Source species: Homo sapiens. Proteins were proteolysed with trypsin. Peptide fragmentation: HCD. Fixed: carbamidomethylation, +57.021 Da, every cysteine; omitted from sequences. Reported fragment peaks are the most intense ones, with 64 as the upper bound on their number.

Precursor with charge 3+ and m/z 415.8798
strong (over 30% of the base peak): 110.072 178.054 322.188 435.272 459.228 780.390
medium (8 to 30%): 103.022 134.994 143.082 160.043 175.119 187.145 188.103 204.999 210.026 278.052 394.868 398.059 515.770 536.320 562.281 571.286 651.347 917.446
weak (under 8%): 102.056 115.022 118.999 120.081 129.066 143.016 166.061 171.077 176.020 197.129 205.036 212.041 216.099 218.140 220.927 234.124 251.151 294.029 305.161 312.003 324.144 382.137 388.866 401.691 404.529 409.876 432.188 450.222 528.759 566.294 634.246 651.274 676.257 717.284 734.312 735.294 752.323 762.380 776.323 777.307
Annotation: y1 +R 175.119, y2 +F 322.188, y3 +I 435.272, y3²⁺ 218.140, y4 +T 536.320, y5 +D 651.347, y6 +E 780.390, y7 +H 917.446, y7²⁺ 459.228, y8²⁺ +I 515.770, y9²⁺ +T 566.294, b2 +NT 216.099, y2-NH3 305.161, y6-H2O 762.380, y7-H2O²⁺ 450.222, a2 188.103, precursor-H2O³⁺ 409.876, internal IH 251.151, internal HED 382.137, immonium E 102.056, immonium H 110.072, immonium F 120.081
Putative peptide: NTIHEDTIFR
Reliability: 99%
Other candidates: n/a
Modified residues: none | Monoisotopic mass: 1244.6149 Da | Mass error: +2.1 ppm | Share of listed intensity explained: 57% | Bonds covered: 9 of 9 | Protein's organism: Homo sapiens | Residues the ladder does not order: none